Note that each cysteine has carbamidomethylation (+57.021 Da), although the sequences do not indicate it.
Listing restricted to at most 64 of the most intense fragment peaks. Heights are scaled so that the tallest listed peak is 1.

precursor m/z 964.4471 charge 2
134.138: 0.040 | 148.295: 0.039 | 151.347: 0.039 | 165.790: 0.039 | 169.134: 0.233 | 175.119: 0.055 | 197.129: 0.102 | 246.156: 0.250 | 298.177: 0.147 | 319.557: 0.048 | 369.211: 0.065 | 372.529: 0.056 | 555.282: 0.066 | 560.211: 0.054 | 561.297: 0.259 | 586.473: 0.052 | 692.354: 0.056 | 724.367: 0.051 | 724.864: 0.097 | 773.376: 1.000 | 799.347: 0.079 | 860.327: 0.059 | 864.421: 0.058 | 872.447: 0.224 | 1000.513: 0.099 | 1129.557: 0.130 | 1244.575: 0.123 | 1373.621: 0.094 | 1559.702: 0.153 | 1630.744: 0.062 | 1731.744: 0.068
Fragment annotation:
175.119 y1 +R
246.156 y2 +A
561.297 y5 +SID
773.376 y7 +PD
872.447 y8 +V
1000.513 y9 +Q
1129.557 y10 +E
1244.575 y11 +D
1373.621 y12 +E
1559.702 y14 +GE
1630.744 y15 +A
1731.744 y16 +T
197.129 b2 +PV
298.177 b3 +T
369.211 b4 +A
555.282 b6 +GE
799.347 b8 +ED
169.134 a2
Possible identities:
1) PVTAGEEDEQVPDSIDAR (0.99)
Mods: none | Elemental formula: C79H126N22O34 | Monoisotopic mass: 1926.8807 Da | Precursor error: -0.5 ppm | Intensity explained: 82% | Bond coverage: 12 of 17 | Source protein: Cytosolic iron-sulfur assembly component 2B (CIAO2B, Q9Y3D0) | Location: 27-44 | Organism: Homo sapiens | Measured neutral mass: 1926.880 Da | Order not fixed by the main ion series: P1-V2, G5-E6, P12-D13, S14-D16

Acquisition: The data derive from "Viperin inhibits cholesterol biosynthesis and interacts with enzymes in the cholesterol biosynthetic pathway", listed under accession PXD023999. Biological source: Homo sapiens. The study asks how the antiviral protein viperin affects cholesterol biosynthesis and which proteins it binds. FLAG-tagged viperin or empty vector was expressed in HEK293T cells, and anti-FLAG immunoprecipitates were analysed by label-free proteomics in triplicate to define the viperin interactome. Experimental condition: strain: HEK293T; material: cells; genotype: 3x-FLAG-viperin overexpression; treatment: anti-FLAG pull-down; extract: anti-FLAG immunoprecipitation. The digest was prepared with trypsin. MS instrument: Orbitrap Fusion | fragmentation: HCD.